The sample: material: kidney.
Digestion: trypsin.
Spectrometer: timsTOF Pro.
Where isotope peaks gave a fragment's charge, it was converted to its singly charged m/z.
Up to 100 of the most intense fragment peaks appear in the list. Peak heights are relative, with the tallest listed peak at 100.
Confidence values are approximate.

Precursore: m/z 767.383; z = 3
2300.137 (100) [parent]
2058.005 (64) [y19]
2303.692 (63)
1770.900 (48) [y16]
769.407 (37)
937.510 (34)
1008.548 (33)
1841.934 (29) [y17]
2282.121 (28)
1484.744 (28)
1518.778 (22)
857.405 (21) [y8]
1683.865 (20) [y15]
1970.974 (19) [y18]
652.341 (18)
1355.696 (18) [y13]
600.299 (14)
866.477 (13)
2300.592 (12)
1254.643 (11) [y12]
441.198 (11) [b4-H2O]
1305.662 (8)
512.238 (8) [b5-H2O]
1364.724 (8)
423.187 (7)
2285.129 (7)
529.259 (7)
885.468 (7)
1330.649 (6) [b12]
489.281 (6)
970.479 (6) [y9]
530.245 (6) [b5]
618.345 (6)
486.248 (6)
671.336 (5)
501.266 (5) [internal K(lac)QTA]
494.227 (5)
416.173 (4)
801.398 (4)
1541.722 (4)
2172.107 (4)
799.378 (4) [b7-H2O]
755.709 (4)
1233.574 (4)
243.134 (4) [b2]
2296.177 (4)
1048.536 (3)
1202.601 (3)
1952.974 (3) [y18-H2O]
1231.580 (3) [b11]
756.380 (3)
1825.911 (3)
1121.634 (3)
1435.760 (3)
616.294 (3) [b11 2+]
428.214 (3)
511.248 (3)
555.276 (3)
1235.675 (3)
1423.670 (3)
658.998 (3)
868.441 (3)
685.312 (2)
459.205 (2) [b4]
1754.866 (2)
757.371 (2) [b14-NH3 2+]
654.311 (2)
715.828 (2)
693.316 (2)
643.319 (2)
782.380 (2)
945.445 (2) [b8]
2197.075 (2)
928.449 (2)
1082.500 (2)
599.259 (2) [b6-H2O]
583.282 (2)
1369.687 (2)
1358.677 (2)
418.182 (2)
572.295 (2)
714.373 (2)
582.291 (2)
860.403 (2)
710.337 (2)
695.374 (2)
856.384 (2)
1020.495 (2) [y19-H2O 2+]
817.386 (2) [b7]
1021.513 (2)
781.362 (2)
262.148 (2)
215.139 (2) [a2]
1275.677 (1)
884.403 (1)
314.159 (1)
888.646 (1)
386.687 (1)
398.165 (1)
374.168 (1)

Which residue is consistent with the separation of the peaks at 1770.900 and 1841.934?
They sit 71.034 apart, and that matches alanine (A) (residue mass 71.037).

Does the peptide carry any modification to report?
Yes. Reportable: lactylation on K7 and carbamidomethylation on C17.

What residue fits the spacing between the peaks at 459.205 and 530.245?
The residue mass of alanine (A) is 71.037, which matches the gap of 71.040.

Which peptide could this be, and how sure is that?
  ELSEASK(lac)QTANVLSGAC(cam)GLHR (high)

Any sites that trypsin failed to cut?
The peptide contains none.

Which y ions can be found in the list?
y8, y9, y12, y13, y15, y16, y17, y18 and y19.

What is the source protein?
Acyl-coenzyme A synthetase ACSM2, mitochondrial (Acsm2, Q8K0L3), residues 85 to 105.

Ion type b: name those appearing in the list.
b2, b4, b5, b7, b8, b11 and b12.